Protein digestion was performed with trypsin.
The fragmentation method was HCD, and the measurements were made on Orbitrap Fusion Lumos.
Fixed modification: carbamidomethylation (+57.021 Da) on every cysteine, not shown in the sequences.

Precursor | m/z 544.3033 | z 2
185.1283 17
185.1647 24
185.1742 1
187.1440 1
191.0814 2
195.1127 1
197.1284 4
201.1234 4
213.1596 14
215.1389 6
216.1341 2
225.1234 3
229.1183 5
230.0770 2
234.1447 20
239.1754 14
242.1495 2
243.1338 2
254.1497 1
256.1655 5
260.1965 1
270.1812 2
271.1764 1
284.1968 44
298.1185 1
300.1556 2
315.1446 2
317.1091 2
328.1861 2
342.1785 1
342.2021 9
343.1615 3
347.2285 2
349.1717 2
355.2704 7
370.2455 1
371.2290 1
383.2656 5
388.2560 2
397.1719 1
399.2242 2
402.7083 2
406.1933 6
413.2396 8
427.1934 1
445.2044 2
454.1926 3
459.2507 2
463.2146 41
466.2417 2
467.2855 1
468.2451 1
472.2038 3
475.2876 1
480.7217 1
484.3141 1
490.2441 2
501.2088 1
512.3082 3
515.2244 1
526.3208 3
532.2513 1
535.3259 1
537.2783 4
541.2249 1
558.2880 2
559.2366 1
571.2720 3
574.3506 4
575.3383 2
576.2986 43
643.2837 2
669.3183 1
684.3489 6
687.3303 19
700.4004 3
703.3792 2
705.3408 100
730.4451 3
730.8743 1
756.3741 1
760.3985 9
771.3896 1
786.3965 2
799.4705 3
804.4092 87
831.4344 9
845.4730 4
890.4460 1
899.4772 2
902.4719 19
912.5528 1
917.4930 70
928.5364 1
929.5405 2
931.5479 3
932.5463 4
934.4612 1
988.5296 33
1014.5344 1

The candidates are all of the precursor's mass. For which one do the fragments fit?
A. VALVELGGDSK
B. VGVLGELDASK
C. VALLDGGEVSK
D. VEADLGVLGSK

Candidate A, VALVELGGDSK. Counting the matched b and y ions gives 14 for A, 3 for B, 9 for C and 5 for D.

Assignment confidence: almost certain
Peak labels:
| m/z | ion |
|---|---|
| 185.1283 | AL internal |
| 185.1647 | LV-CO internal |
| 201.1234 | VE-CO internal |
| 213.1596 | LV internal |
| 215.1389 | EL-CO internal |
| 216.1341 | y2-H2O |
| 225.1234 | EL-H2O internal |
| 229.1183 | VE internal |
| 230.0770 | GGD internal |
| 234.1447 | y2 |
| 243.1338 | EL internal |
| 284.1968 | b3 |
| 300.1556 | ELG internal |
| 317.1091 | GGDS internal |
| 342.2021 | LVE internal |
| 343.1615 | LGGD internal |
| 349.1717 | y3 |
| 355.2704 | a4 |
| 383.2656 | b4 |
| 399.2242 | VELG internal |
| 402.7083 | y8²⁺ |
| 406.1933 | y4 |
| 413.2396 | ALVE internal |
| 445.2044 | y5-H2O |
| 459.2507 | y9²⁺ |
| 463.2146 | y5 |
| 484.3141 | a5 |
| 512.3082 | b5 |
| 558.2880 | y6-H2O |
| 576.2986 | y6 |
| 687.3303 | y7-H2O |
| 705.3408 | y7 |
| 786.3965 | y8-H2O |
| 804.4092 | y8 |
| 899.4772 | y9-H2O |
| 917.4930 | y9 |
| 988.5296 | y10 |